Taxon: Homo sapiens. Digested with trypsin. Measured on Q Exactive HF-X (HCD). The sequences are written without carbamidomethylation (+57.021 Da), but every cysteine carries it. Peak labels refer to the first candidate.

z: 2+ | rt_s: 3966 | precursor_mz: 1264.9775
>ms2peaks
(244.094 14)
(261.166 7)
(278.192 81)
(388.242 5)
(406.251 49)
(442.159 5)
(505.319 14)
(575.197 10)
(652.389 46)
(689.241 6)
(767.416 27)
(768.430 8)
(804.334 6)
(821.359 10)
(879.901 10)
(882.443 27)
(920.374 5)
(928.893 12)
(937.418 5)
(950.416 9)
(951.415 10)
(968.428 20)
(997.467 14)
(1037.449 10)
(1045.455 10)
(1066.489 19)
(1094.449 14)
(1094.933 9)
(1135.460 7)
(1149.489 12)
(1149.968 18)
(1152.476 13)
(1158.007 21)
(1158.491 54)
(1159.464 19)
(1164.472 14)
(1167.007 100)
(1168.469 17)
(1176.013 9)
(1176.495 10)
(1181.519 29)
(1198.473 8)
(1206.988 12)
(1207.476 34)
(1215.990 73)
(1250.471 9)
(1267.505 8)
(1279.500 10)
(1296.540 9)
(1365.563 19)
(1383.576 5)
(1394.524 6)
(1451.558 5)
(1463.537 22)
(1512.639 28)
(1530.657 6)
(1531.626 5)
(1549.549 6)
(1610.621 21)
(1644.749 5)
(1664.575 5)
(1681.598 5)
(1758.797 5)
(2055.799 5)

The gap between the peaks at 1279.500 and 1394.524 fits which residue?
Gap of 115.024 observed, consistent with residue mass 115.027 for aspartate (D).

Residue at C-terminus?
R, that is, arginine.

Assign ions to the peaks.
y2 +PR[+6.0201] (278.19), y3 +Q (406.25), y4 +V (505.32), y5 +F (652.39), y6 +D (767.42), y7 +D (882.44), y8 +D (997.47), y9 +S[+79.9663] (1164.47), y10 +D (1279.50), y11 +D (1394.52), b2 +NE (244.09), b5 +SED (575.20), b6 +N (689.24), b7 +K[+4.0251] (821.36), b8 +F (968.43), y2-NH3 (261.17), y3-H2O (388.24), y9-H3PO4 (1066.49), y10-H3PO4 (1181.52), y11-H3PO4 (1296.54), y12-H3PO4 (1463.54), y13-H3PO4 (1610.62), y15-H3PO4++ (928.89), y18-H3PO4++ (1094.45), b4-H2O (442.16), b7-NH3 (804.33), b8-H2O (950.42), b9-H3PO4 (1037.45), b10-H3PO4 (1152.48), b11-H3PO4 (1267.51), precursor-H3PO4++ (1215.99), b8-H2O isotope (951.42)

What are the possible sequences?
NESEDNK[+4.0251]FS[+79.9663]DDS[+79.9663]DDDFVQPR[+6.0201]
Confidence: 0.99

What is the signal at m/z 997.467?
m/z 997.467 is labelled y8, which refers to the last 8 residues (DDDFVQPR), charge 1+.